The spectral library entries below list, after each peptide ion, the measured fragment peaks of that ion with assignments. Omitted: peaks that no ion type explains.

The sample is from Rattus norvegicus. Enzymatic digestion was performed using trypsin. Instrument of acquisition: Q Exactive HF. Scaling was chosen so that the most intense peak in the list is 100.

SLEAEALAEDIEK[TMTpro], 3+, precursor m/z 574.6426
157.133	5	internal AL-CO
173.092	8	internal EA-CO
173.128	53	a2
183.076	6	internal EA-H2O
185.128	6	internal AL
201.087	25	internal EA
201.123	33	b2
215.139	4	internal LE-CO
227.066	6	internal ED-H2O
243.134	6	internal LE
245.077	6	internal ED
272.122	13	internal AEA
305.214	12	whole tag
312.120	6	internal EAE-H2O
312.155	5	b3-H2O
314.171	7	internal LEA
316.114	12	internal AED
330.130	5	internal EAE
330.166	10	b3
383.192	7	b4-H2O
385.208	5	internal AEAL
401.166	5	internal EAEA
401.202	8	b4
429.197	4	internal LAED
451.320	91	y1
512.235	8	b5-H2O
530.246	6	b5
562.352	75	y2-H2O
580.362	100	y2
583.274	16	b6-H2O
601.282	15	b6
693.446	14	y3
696.355	5	b7-H2O
714.368	7	b7
785.404	4	b8
808.474	13	y4
937.516	6	y5
1008.553	6	y6
Conf.: 0.99

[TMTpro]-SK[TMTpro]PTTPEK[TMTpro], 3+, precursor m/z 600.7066
305.214	29	whole tag
392.246	10	b1
451.320	40	y1
580.362	29	y2
677.415	64	y3
778.463	13	y4
796.553	10	a2
824.548	27	b2
976.563	46	y6
1022.649	13	b4
1095.699	10	a5
1123.696	32	b5
1349.793	8	b7
1408.869	5	y7
1800.104	100	precursor
Conf.: 0.99

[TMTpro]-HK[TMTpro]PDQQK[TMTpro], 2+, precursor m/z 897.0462
305.214	7	whole tag
414.278	2	a1
442.273	7	b1
451.320	5	y1
543.831	1	b4^2
579.377	2	y2
645.388	1	internal K[TMTpro]PD
676.413	4	y6^2
690.410	3	y3-NH3
707.437	7	y3
846.580	6	a2
874.575	24	b2
888.041	2	precursor-H2O^2
888.533	2	precursor-NH3^2
901.505	2	y5-H2O
919.516	30	y5
1086.656	13	b4
1214.712	2	b5
1342.775	5	b6
1351.819	6	y6
1793.084	100	precursor
Conf.: 0.95